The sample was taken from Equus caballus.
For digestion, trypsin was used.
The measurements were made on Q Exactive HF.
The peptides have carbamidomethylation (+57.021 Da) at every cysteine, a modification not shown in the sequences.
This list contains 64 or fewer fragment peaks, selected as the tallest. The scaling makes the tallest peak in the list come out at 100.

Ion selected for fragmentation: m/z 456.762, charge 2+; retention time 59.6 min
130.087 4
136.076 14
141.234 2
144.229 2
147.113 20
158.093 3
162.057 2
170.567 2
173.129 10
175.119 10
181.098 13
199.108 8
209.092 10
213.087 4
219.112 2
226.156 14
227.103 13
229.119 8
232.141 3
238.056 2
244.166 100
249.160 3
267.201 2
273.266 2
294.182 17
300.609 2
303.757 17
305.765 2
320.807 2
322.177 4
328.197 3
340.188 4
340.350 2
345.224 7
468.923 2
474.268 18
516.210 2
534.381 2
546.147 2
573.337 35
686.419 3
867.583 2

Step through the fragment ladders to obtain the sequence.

The 2+ precursor ion, m/z 456.762, has neutral mass 911.509 Da.

Stepping through the y ions from the C-terminus, beginning from water plus a proton (19.018):
y1 175.119: +156.101 = R
y2 232.141: +57.022 = G
y3 345.224: +113.083 = L/I
y4 474.268: +129.044 = E
y5 573.337: +99.069 = V
y6 686.419: +113.082 = L/I
From the last y ion to the intact peptide (MH+): 226.10 = perhaps E + P (order unknown)

b series | from N-terminus | start H+ (1.007):
b2 227.103: +226.096 = perhaps E + P (order unknown)
b3 340.188: +113.085 = L/I

From these steps alone: <gap 226.096>LVELGR. L = Leu or Ile.

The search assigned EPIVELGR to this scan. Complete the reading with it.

- EP: calculated 226.095, observed 226.096
Its calculated mass is 911.508 Da, and the precursor gives 911.509.

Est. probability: 0.99
Peak assignments: 158.093 y1-NH3, 175.119 y1, 199.108 a2, 209.092 b2-H2O, 227.103 b2, 232.141 y2, 322.177 b3-H2O, 328.197 y3-NH3, 340.188 b3, 345.224 y3, 474.268 y4, 573.337 y5, 686.419 y6